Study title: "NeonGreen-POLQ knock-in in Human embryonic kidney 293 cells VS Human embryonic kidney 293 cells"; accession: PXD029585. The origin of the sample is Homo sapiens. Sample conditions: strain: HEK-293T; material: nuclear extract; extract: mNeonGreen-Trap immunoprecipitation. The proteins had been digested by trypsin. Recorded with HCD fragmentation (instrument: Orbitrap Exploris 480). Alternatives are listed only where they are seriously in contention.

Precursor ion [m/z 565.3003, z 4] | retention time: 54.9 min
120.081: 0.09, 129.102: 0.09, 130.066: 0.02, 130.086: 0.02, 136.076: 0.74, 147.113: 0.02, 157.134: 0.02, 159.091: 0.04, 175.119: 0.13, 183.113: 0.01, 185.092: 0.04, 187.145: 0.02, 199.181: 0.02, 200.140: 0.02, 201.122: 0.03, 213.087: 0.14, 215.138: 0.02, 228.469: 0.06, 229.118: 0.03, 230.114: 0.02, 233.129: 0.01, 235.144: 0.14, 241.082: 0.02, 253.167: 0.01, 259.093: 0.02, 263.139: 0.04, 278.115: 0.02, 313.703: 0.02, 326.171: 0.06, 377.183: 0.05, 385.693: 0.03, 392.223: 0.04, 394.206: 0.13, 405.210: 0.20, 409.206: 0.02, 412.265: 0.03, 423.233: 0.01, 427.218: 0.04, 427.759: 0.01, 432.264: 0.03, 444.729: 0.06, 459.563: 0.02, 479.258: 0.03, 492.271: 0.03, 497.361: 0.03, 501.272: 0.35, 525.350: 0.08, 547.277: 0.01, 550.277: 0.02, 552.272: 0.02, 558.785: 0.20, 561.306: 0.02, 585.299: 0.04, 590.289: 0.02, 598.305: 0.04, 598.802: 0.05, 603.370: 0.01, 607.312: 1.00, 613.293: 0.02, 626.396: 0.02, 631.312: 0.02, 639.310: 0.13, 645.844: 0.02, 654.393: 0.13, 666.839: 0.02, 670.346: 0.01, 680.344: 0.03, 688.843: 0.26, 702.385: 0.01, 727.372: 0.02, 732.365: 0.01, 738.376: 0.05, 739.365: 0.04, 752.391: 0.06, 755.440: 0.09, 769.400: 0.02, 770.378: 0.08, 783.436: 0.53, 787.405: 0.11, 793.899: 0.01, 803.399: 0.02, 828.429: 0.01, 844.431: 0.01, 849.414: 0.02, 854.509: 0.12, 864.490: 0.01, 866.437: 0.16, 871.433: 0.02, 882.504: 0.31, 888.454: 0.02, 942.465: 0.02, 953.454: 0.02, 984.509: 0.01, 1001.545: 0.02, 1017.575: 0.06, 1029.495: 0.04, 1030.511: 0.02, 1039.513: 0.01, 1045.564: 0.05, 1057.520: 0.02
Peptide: LRAALEEVYPDLTPEETRR - almost certain
Modifications: none
Error: +0.8 ppm
Bond coverage: 13 of 18
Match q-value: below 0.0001
Precursor neutral mass: 2257.172 Da
Identified fragments: {"imm Y": 136.08, "y1+": 175.12, "internal-PD-CO": 185.09, "internal-LT-CO": 187.15, "internal-EV-CO": 201.12, "internal-PD": 213.09, "internal-LT": 215.14, "internal-EV": 229.12, "internal-EE-H2O": 241.08, "b2-NH3+": 253.17, "internal-EE": 259.09, "y6+++": 263.14, "internal-PDL": 326.17, "y6-NH3++": 385.69, "b7++": 392.22, "y6++": 394.21, "y10+++": 405.21, "b4+": 412.27, "internal-PDLT": 427.22, "y3+": 432.26, "y7++": 444.73, "y11+++": 459.56, "y8-H2O++": 492.27, "y8++": 501.27, "b5+": 525.35, "y9-NH3++": 550.28, "y9++": 558.79, "y4+": 561.31, "y10-H2O++": 598.31, "y10-NH3++": 598.80, "y10++": 607.31, "internal-PEETR": 613.29, "a6+": 626.40, "b6+": 654.39, "y11++": 688.84, "y12++": 738.38, "a7+": 755.44, "y6-H2O+": 769.40, "y6-NH3+": 770.38, "b7+": 783.44, "y6+": 787.41, "y13-H2O++": 793.90, "a8+": 854.51, "b8-H2O+": 864.49, "y7-NH3+": 871.43, "b8+": 882.50, "y7+": 888.45, "y8-NH3+": 984.51, "y8+": 1001.55, "a9+": 1017.58, "b9+": 1045.56}